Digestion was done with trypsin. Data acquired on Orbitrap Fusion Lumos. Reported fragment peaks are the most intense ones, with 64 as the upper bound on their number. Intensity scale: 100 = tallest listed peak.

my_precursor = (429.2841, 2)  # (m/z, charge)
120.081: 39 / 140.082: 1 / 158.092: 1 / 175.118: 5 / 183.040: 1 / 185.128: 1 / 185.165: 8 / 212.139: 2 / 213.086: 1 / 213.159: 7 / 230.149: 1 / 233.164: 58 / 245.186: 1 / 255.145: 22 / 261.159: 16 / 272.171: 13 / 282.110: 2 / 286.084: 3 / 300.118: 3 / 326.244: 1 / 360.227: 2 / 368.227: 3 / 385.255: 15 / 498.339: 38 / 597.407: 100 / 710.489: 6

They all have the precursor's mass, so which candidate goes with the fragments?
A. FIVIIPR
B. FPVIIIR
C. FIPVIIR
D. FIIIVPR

Candidate A: FIVIIPR. Matched b and y ion counts: 8 for A, 2 for B, 4 for C and 5 for D.

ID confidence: 0.99
Matched peaks:
y1 175.118
y2 272.171
y3 385.255
y4 498.339
y5 597.407
y6 710.489
b2 261.159
b3 360.227
y1-NH3 158.092
y2-NH3 255.145
y3-NH3 368.227
a2 233.164
internal IV-CO 185.165
internal IV 213.159
internal IVI 326.244
immonium F 120.081